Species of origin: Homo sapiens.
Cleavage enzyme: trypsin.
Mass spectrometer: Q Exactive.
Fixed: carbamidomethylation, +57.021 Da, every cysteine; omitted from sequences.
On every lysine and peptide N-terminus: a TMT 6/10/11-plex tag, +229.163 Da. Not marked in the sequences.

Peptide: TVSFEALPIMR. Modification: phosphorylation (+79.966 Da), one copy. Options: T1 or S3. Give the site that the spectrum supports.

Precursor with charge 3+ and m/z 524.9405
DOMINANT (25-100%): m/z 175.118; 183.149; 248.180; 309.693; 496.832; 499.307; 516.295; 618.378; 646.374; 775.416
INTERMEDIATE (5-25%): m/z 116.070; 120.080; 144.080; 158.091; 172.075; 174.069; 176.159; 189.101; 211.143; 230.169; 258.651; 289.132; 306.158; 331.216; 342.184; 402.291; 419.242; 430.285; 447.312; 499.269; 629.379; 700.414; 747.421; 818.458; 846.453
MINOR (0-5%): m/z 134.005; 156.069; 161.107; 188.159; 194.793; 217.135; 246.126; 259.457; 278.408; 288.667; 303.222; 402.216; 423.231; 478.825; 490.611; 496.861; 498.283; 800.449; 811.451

b1 at 331.216 and b2 at 430.285: consistent with S3, not with T1. TVS(+79.97)FEALPIMR, with S3 as the site.

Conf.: very strong
Explained peaks: y1 175.12; y2 306.16; y3 419.24; y4 516.30; y4^2 258.65; y5 629.38; y6 700.41; b1 331.22; b2 430.29; y1-17 158.09; y2-17 289.13; y3-17 402.22; y4-18 498.28; y4-17 499.27; y7-18 811.45; b3-98 499.31; b4-98 646.37; b5-98 775.42; b6-98 846.45; a1 303.22; a2 402.29; internal LP-28 183.15; internal LP 211.14; internal PIM 342.18; Imm-F 120.08; tag ion 230.17